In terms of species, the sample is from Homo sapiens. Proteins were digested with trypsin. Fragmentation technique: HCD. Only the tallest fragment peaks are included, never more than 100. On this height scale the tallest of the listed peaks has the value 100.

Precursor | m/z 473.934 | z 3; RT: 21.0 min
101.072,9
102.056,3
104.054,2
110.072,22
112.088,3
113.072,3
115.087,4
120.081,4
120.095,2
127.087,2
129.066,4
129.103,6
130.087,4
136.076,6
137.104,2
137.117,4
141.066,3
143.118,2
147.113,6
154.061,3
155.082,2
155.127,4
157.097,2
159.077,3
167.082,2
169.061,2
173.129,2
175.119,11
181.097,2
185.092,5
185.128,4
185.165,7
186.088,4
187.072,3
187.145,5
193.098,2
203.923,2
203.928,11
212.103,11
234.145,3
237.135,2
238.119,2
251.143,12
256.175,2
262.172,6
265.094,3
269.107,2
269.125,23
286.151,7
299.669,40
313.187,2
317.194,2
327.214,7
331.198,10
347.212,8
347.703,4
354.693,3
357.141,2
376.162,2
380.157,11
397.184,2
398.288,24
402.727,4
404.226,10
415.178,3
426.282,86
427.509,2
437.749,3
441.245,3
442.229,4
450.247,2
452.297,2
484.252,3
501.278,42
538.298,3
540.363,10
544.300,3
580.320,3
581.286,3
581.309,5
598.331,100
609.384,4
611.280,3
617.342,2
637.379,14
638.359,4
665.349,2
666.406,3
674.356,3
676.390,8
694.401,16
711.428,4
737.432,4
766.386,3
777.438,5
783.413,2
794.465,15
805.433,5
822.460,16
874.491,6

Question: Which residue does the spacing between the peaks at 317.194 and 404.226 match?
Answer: Here the gap is 87.032, a match for serine (S) with its residue mass of 87.032.

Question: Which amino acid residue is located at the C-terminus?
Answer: Arginine (R).

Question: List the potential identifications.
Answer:
1. RVAVPNGQPPSAAR: near certain

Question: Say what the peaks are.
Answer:
101.072 → Imm-Q
112.088 → Imm-R-NH3
141.066 → internal SA-H2O
157.097 → internal PS-CO
159.077 → internal SA
167.082 → internal PS-H2O
175.119 → y1
185.092 → internal PS
186.088 → internal GQ
212.103 → internal PN
251.143 → y5²⁺
256.175 → b2
262.172 → b5²⁺
269.125 → internal PNG
299.669 → y6²⁺
317.194 → y3
327.214 → b3
347.703 → b7²⁺
354.693 → y7-H2O²⁺
397.184 → internal PNGQ
398.288 → a4
402.727 → b8-H2O²⁺
404.226 → y4
426.282 → b4
484.252 → y5-NH3
501.278 → y5
580.320 → y6-H2O
581.309 → y6-NH3
598.331 → y6
609.384 → a6
637.379 → b6
666.406 → a7
676.390 → b7-H2O
694.401 → b7
766.386 → y8-NH3
783.413 → y8
794.465 → a8
805.433 → b8-NH3
822.460 → b8

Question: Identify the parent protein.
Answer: Trinucleotide repeat-containing gene 6B protein (TNRC6B, Q9UPQ9), residues 72 to 85.

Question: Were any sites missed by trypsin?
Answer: Cleavage was missed after R1, for a total of 1.

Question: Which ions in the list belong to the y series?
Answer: y1, y3, y4, y5, y6 and y8.

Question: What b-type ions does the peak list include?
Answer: b2, b3, b4, b5, b6, b7 and b8.